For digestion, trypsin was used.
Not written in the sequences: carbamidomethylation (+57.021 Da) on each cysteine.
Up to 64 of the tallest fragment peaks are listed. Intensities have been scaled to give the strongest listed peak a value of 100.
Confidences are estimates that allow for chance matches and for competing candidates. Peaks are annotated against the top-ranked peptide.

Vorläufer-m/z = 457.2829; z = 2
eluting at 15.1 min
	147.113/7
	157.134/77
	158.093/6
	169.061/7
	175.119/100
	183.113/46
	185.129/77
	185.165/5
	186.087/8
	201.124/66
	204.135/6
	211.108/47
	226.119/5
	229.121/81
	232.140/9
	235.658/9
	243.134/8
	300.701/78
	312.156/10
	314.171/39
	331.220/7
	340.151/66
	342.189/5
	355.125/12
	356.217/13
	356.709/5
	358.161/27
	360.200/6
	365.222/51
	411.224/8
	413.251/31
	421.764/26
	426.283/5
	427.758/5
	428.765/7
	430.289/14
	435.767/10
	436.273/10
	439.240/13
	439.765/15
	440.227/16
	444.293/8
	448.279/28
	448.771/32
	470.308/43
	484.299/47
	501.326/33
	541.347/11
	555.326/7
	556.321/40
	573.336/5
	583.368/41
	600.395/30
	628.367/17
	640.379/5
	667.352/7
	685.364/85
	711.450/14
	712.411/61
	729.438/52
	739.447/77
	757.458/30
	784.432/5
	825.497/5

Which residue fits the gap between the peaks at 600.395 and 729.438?
Taking the difference yields 129.043, in agreement with glutamate (E), residue mass 129.043.

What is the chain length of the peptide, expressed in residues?
It has 8 residues.

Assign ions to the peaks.
m/z 157.134: a2
m/z 158.093: y1-NH3
m/z 175.119: y1
m/z 185.129: b2
m/z 243.134: int. LE
m/z 300.701: y5^2+
m/z 314.171: b3
m/z 331.220: y2
m/z 356.217: y6-H2O^2+
m/z 356.709: y6-NH3^2+
m/z 365.222: y6^2+
m/z 413.251: y7-NH3^2+
m/z 421.764: y7^2+
m/z 426.283: int. VAVR
m/z 430.289: y3
m/z 448.279: precursor-H2O^2+
m/z 448.771: precursor-NH3^2+
m/z 484.299: y4-NH3
m/z 501.326: y4
m/z 583.368: y5-NH3
m/z 600.395: y5
m/z 711.450: a7
m/z 712.411: y6-NH3
m/z 729.438: y6
m/z 739.447: b7
m/z 825.497: y7-NH3

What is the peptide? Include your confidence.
{"ALEVAVRR": "99%"}

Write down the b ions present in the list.
b2, b3 and b7.

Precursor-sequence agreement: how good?
Taking 457.2825 as the calculated m/z, the error equals +0.8 ppm.

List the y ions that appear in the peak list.
y1, y2, y3, y4, y5, y6 and y7.

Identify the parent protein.
Acetyl-CoA carboxylase ACC1 (ACC1, S8FE00), residues 1310 to 1317.